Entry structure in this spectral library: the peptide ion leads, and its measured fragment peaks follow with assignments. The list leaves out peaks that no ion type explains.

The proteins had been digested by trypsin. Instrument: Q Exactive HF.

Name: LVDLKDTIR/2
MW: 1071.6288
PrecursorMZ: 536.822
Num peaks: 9
175.120 100 y1
185.165 73 a2
213.161 16 b2
288.202 16 y2
389.252 43 y3
504.275 34 y4
632.379 36 y5
745.450 38 y6
860.476 78 y7
Chance of being right: 0.99

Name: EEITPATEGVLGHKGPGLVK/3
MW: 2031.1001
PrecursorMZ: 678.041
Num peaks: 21
129.102 73 y1-H2O
130.086 18 y1-NH3
147.113 28 y1
231.097 81 a2
241.082 50 b2-H2O
246.181 20 y2
252.135 22 internal-TPA-H2O
259.093 100 b2
270.145 33 internal-TPA
354.167 18 b3-H2O
372.178 22 b3
455.212 33 b4-H2O
513.338 20 y5
555.278 16 internal-PATEGV
570.363 61 y6
696.404 15 y14 2+
698.462 30 y7
780.460 31 y16 2+
892.539 49 y9
1005.620 32 y10
1161.707 18 y12
Chance of being right: 0.99

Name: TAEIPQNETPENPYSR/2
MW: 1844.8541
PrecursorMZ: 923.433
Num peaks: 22
136.076 12 immonium Y
145.097 43 a2
155.082 6 b2-H2O
173.092 92 b2
175.120 14 y1
198.125 7 internal-PQ-CO
226.120 32 internal-PQ
243.109 8 internal-QN
262.152 8 y2
284.126 7 b3-H2O
302.135 100 b3
340.162 13 internal-PQN
469.205 15 internal-PQNE
522.268 27 y4
570.255 10 internal-PQNET
636.307 22 y5
862.405 68 y7
963.449 23 y8
1092.490 9 y9
1206.534 18 y10
1334.611 8 y11
1431.651 74 y12
Chance of being right: 0.99